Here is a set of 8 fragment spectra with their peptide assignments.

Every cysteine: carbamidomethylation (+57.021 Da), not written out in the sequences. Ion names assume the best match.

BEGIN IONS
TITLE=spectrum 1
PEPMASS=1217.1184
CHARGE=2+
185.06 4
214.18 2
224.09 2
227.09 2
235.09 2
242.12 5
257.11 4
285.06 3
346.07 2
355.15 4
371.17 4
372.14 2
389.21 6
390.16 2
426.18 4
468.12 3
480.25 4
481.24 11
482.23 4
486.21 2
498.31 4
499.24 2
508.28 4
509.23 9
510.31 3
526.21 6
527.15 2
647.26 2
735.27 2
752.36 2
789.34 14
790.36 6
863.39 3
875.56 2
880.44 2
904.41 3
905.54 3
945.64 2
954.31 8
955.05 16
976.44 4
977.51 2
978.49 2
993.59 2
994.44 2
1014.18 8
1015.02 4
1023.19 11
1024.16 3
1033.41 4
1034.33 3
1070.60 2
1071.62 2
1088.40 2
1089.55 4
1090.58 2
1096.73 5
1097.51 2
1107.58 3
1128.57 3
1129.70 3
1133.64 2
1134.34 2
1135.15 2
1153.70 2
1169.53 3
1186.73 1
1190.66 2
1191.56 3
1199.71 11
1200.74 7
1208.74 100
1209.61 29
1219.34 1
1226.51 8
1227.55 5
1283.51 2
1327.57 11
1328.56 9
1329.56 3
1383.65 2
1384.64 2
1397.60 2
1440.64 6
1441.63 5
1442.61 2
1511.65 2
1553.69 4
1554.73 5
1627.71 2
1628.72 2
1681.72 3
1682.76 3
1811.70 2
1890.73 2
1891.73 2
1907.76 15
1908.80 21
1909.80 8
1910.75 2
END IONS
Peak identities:
mz,ion
185.06,y1
214.18,a2
224.09,b2-H2O
242.12,b2
371.17,b3-H2O
389.21,b3
390.16,b3 isotope
498.31,a4
508.28,b4-H2O
509.23,b4-NH3
510.31,b4-NH3 isotope
526.21,b4
527.15,b4 isotope
647.26,y5
735.27,b6-NH3
789.34,y7
790.36,y7 isotope
863.39,b7-NH3
904.41,y8
976.44,b8-NH3
977.51,b8-NH3 isotope
993.59,b8
994.44,b8 isotope
1023.19,y18 2+
1033.41,y9
1034.33,y9 isotope
1089.55,b9-NH3
1090.58,b9-NH3 isotope
1096.73,y19 2+
1169.53,y10
1190.66,b10-NH3
1226.51,y11
1227.55,y11 isotope
1327.57,y12
1328.56,y12 isotope
1383.65,b12-NH3
1384.64,b12-NH3 isotope
1440.64,y13
1441.63,y13 isotope
1553.69,y14
1681.72,y15
1682.76,y15 isotope
1907.76,y17
1908.80,y17 isotope
Peptide matches:
1. QLFHPEQLITGK[+8.0142]EDAANNYAR[+10.0083] | very strong

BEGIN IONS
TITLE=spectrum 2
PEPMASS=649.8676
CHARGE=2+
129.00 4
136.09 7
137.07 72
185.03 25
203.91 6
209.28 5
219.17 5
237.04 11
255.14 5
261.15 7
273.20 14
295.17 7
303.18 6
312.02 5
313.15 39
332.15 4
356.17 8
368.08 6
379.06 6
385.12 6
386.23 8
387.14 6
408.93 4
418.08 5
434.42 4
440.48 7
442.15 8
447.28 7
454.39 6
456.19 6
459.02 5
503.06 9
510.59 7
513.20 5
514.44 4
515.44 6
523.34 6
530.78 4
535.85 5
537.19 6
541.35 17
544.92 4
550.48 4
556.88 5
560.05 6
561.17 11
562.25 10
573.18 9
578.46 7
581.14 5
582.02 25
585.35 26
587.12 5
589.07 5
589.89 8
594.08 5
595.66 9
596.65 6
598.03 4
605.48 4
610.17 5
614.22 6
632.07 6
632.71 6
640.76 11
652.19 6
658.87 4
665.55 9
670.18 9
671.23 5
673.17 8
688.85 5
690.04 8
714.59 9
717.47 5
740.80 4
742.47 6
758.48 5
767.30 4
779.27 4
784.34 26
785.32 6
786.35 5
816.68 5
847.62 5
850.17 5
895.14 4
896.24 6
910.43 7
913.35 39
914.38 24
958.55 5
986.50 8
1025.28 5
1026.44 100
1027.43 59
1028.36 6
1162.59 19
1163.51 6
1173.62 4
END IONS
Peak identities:
mz,ion
185.03,y1
255.14,b2-H2O
273.20,b2
295.17,y2-H2O
313.15,y2
386.23,b3
442.15,y3
515.44,b4
541.35,y4
582.02,y9 2+
640.76,precursor-H2O 2+
670.18,y5
671.23,y5 isotope
758.48,b6
767.30,y6-NH3
784.34,y6
785.32,y6 isotope
913.35,y7
914.38,y7 isotope
958.55,a8
986.50,b8
1026.44,y8
1027.43,y8 isotope
1162.59,y9
1163.51,y9 isotope
Peptide matches:
1. K[+8.0142]K[+8.0142]LENEVEQR[+10.0083] | very strong

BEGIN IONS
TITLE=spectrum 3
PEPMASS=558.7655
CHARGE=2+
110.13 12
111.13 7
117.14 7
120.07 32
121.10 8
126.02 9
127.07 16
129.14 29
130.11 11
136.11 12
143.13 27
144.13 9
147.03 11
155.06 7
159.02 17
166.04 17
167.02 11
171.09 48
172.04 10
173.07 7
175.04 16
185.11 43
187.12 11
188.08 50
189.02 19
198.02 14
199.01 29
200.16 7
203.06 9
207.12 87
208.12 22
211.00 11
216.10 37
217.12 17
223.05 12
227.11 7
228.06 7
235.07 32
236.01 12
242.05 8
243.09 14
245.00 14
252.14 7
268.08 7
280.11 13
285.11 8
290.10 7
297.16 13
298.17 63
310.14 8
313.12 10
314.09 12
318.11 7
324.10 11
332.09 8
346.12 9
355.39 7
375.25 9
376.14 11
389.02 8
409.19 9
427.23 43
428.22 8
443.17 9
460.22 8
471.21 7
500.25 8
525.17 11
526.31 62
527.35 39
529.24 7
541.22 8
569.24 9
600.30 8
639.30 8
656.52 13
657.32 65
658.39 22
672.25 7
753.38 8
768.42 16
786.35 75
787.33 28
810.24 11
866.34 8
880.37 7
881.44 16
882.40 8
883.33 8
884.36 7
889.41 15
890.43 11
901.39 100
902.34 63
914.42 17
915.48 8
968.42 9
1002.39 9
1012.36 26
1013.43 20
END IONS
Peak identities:
mz,ion
185.11,y1
188.08,a2
198.02,b2-H2O
199.01,b2-NH3
216.10,b2
298.17,y2
313.12,b3-H2O
314.09,b3-NH3
409.19,y3-H2O
427.23,y3
428.22,y3 isotope
460.22,b4
526.31,y4
639.30,y5-H2O
657.32,y5
658.39,y5 isotope
672.25,b6-H2O
768.42,y6-H2O
786.35,y6
787.33,y6 isotope
901.39,y7
902.34,y7 isotope
914.42,b8-H2O
915.48,b8-H2O isotope
1002.39,y8
Peptide matches:
1. NTDEMVELR[+10.0083] | very strong

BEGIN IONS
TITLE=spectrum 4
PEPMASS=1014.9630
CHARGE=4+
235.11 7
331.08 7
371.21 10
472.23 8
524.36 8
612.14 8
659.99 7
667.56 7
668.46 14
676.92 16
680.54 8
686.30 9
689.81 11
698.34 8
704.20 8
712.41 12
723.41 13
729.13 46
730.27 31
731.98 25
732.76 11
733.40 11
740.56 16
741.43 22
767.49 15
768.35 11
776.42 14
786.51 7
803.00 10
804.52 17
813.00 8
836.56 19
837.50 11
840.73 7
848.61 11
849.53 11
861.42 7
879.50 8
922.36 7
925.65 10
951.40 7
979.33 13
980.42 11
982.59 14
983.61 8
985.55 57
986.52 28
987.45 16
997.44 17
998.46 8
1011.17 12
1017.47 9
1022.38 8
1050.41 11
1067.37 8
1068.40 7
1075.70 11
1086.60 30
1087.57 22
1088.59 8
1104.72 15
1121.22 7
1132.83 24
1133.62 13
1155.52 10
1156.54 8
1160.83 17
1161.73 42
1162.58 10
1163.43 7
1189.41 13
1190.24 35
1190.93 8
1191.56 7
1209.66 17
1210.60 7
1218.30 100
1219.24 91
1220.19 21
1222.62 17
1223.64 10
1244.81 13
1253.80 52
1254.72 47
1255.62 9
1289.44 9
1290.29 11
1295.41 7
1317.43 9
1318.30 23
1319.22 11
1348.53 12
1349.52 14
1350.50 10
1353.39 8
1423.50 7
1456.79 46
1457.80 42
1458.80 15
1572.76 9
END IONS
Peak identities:
mz,ion
331.08,b3
676.92,b17 2+
680.54,y12 2+
712.41,y6-H2O or b18 2+
729.13,y13 2+
776.42,b20 2+
786.51,y14 2+
925.65,y16 2+ or b25 2+
985.55,y9
986.52,y9 isotope
1067.37,b12
1075.70,y19 2+
1086.60,y10
1087.57,y10 isotope
1189.41,y23 2+
1218.30,y24 2+
1222.62,y11
1223.64,y11 isotope
1253.80,y25 2+
1295.41,b16
1349.52,b33 2+
1353.39,y28 2+
1423.50,b18
1456.79,y13
1457.80,y13 isotope
Peptide matches:
1. TDNAGDQHGGGGGGGGGAGAAGGGGGGENYDDPHK[+8.0142]TPASPVVHIR[+10.0083] | very strong

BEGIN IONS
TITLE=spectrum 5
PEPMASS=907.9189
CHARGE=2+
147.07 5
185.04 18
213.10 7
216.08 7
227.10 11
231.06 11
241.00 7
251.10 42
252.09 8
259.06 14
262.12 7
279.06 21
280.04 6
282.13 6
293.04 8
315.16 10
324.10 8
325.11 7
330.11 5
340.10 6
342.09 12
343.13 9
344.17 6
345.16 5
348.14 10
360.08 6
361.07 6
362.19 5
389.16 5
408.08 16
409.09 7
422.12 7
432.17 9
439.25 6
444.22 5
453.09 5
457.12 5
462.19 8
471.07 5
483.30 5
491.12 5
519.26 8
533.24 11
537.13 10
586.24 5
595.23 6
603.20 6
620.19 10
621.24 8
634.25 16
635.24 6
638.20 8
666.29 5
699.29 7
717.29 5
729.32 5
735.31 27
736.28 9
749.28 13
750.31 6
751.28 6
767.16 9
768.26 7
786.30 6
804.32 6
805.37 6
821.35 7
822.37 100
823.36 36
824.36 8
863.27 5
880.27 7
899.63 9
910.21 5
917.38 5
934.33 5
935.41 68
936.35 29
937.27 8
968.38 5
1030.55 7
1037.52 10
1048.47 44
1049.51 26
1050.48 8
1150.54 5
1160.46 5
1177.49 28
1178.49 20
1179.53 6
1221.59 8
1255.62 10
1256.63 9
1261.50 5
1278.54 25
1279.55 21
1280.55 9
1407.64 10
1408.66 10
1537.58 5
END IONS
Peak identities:
mz,ion
185.04,y1
251.10,a2
279.06,b2
330.11,y2-H2O
348.14,y2
408.08,b3
444.22,y3-H2O
462.19,y3
519.26,b4-H2O
533.24,y4
537.13,b4
620.19,b5-H2O
634.25,y5
635.24,y5 isotope
638.20,b5
717.29,y6-H2O
735.31,y6
736.28,y6 isotope
749.28,b6-H2O
750.31,b6-H2O isotope
767.16,b6
804.32,y7-H2O
805.37,y7-NH3
822.37,y7
823.36,y7 isotope
880.27,b7
917.38,y8-H2O
935.41,y8
936.35,y8 isotope
1030.55,y9-H2O
1048.47,y9
1049.51,y9 isotope
1160.46,y10-NH3
1177.49,y10
1178.49,y10 isotope
1261.50,y11-NH3
1278.54,y11
1279.55,y11 isotope
1407.64,y12
1408.66,y12 isotope
Peptide matches:
1. DYEETELISTTANYR[+10.0083] | very strong

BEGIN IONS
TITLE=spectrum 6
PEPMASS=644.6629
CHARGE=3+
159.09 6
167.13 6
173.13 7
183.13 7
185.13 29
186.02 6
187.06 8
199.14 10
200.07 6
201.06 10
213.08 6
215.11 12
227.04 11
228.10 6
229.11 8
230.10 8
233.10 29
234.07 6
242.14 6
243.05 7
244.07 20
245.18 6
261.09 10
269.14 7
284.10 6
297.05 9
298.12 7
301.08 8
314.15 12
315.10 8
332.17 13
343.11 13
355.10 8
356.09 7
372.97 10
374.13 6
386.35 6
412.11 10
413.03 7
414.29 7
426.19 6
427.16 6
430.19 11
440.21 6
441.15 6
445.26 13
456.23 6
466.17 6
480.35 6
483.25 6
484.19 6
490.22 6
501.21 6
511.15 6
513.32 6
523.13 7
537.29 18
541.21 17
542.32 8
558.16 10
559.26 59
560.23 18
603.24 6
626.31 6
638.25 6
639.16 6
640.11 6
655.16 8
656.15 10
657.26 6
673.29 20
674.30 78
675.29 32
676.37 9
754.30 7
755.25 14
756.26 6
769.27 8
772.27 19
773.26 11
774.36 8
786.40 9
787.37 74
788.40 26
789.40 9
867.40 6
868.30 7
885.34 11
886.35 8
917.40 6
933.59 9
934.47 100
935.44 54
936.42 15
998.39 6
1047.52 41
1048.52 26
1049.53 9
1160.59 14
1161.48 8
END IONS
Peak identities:
mz,ion
185.13,y1
227.04,b2-NH3
244.07,b2
314.15,y2-H2O
332.17,y2
355.10,b3-H2O
372.97,b3
412.11,b4-H2O
430.19,b4
445.26,y3
541.21,b5-NH3 or y4-H2O
558.16,b5
559.26,y4
560.23,y4 isotope
655.16,b6-H2O
656.15,b6-NH3
673.29,b6
674.30,y5
675.29,y5 isotope
754.30,b7-H2O
755.25,b7-NH3
756.26,b7-NH3 isotope
772.27,b7
773.26,b7 isotope
787.37,y6
788.40,y6 isotope
867.40,b8-H2O
868.30,b8-NH3
885.34,b8
917.40,y7-NH3
934.47,y7
935.44,y7 isotope
998.39,b9
1047.52,y8
1048.52,y8 isotope
1160.59,y9
1161.48,y9 isotope
Peptide matches:
1. DQEGQDVLLFIDNIFR[+10.0083] | very strong

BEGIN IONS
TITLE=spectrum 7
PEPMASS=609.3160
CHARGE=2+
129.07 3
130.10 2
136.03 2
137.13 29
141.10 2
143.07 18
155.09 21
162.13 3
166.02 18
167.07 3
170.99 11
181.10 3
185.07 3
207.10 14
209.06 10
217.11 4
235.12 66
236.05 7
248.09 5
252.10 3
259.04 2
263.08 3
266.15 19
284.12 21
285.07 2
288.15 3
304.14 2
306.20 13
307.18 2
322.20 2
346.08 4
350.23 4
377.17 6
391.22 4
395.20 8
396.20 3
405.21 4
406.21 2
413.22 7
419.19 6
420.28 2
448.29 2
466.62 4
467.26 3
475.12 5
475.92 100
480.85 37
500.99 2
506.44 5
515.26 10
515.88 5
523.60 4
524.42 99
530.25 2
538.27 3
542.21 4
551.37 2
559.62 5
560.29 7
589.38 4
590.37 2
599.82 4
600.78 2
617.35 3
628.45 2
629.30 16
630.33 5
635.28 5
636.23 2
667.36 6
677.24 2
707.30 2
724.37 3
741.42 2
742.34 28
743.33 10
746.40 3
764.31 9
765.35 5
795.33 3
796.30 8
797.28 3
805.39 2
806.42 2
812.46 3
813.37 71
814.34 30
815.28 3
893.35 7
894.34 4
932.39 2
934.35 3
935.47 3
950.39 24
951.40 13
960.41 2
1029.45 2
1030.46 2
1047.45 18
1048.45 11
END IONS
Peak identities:
mz,ion
137.13,y1-H2O
143.07,a2
155.09,y1
170.99,b2
266.15,y2-H2O
284.12,y2
306.20,y5-H2O 2+
377.17,a4
395.20,y3-H2O
405.21,b4
413.22,y3
475.92,y8 2+
515.26,y9-H2O 2+
524.42,y9 2+
542.21,y4
589.38,b6
629.30,y5
630.33,y5 isotope
724.37,y6-H2O
742.34,y6
743.33,y6 isotope
795.33,y7-H2O
796.30,y7-NH3
797.28,y7-NH3 isotope
805.39,b8
813.37,y7
814.34,y7 isotope
932.39,y8-H2O
934.35,b9
950.39,y8
951.40,y8 isotope
1029.45,y9-H2O
1030.46,y9-NH3
1047.45,y9
1048.45,y9 isotope
Peptide matches:
1. VAPHALSEEEK[+8.0142] | very strong

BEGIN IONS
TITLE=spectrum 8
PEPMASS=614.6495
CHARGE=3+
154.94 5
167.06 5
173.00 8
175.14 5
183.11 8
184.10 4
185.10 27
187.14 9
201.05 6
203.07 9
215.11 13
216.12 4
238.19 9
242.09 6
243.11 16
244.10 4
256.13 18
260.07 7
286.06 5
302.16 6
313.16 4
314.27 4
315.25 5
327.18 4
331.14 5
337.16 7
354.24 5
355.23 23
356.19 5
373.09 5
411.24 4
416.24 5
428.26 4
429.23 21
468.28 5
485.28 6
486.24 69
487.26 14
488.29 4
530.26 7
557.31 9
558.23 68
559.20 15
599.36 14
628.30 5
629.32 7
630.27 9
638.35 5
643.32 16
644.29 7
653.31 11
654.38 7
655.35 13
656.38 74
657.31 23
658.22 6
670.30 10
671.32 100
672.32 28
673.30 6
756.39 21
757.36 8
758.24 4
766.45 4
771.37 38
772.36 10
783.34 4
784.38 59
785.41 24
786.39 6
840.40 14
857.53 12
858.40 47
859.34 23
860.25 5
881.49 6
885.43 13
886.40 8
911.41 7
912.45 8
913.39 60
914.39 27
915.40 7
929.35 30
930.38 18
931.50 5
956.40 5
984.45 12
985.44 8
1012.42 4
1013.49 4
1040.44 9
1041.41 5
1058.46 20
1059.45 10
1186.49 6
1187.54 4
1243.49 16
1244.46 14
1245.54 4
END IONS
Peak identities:
mz,ion
167.06,y1-H2O
185.10,y1
215.11,b3 2+
238.19,y2-H2O
256.13,y2
286.06,a2
337.16,y3-H2O
355.23,y3
356.19,y3 isotope
411.24,b3-H2O
429.23,b3
468.28,y4-H2O
486.24,y4
487.26,y4 isotope
558.23,b4
559.20,b4 isotope
599.36,y5
638.35,y6-H2O
643.32,a5 or y12 2+
653.31,b5-H2O
656.38,y6
657.31,y6 isotope
670.30,b12-NH3 2+ or b12-H2O 2+
671.32,b5
672.32,b5 isotope
766.45,b6-H2O
771.37,y7
772.36,y7 isotope
784.38,b6
785.41,b6 isotope
840.40,y8-H2O
858.40,y8
859.34,y8 isotope
885.43,a7
911.41,y9-H2O
912.45,y9-NH3
913.39,b7
914.39,b7 isotope
929.35,y9
930.38,y9 isotope
984.45,b8
985.44,b8 isotope
1040.44,y10-H2O
1041.41,y10-H2O isotope
1058.46,y10
1059.45,y10 isotope
1186.49,b10
1187.54,b10 isotope
1243.49,b11
1244.46,b11 isotope
Peptide matches:
1. R[+10.0083]FDEILEASDGIMVAR[+10.0083] | very strong

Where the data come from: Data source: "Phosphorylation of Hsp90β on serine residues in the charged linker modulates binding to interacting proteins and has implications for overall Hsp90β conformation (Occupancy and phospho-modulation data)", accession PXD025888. Sample species: Homo sapiens. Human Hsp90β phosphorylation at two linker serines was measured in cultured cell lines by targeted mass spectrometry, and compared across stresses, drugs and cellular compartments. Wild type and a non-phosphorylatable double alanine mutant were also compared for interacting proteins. Analysis was carried out on Orbitrap Fusion. Expect fragment mass errors of up to 0.5 m/z.